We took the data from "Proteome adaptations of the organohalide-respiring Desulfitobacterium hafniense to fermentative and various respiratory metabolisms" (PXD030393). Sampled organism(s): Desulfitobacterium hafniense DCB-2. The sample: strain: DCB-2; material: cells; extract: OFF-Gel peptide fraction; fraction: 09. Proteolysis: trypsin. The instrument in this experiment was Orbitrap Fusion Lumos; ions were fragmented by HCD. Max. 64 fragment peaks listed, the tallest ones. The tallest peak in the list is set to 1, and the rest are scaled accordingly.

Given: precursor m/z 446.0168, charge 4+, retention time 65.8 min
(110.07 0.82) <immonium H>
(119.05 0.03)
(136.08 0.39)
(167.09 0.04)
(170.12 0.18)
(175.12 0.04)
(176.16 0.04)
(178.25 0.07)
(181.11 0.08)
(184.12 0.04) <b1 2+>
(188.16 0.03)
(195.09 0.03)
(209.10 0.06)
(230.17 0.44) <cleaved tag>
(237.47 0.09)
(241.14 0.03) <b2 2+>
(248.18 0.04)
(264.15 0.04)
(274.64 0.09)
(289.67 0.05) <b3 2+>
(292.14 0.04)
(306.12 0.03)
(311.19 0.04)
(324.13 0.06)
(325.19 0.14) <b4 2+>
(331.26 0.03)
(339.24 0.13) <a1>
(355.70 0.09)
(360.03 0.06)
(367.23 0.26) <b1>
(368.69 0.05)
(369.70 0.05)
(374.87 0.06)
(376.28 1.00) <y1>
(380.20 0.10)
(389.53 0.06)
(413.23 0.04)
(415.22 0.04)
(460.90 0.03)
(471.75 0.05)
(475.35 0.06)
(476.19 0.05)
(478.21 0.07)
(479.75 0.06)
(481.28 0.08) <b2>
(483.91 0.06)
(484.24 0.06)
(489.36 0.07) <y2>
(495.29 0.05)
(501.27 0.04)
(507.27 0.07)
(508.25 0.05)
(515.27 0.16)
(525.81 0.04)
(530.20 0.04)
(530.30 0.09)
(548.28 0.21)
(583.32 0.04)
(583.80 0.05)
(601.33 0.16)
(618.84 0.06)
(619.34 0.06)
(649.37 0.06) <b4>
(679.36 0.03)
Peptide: [TMT6plex]-HNPAITTEAQIK[TMT6plex] (confidence 99%)
Modifications: a TMT 6/10/11-plex tag on the N-terminus and a TMT 6/10/11-plex tag on K12 | Calculated monoisotopic mass: 1780.0249 Da | Mass error: +7.4 ppm | Matched intensity: 47% | Cleavages seen: 6 of 11 | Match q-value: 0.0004 | Protein's organism: Desulfitobacterium hafniense | Measured neutral mass: 1780.038 Da | Order not fixed by the main ion series: I5-Q10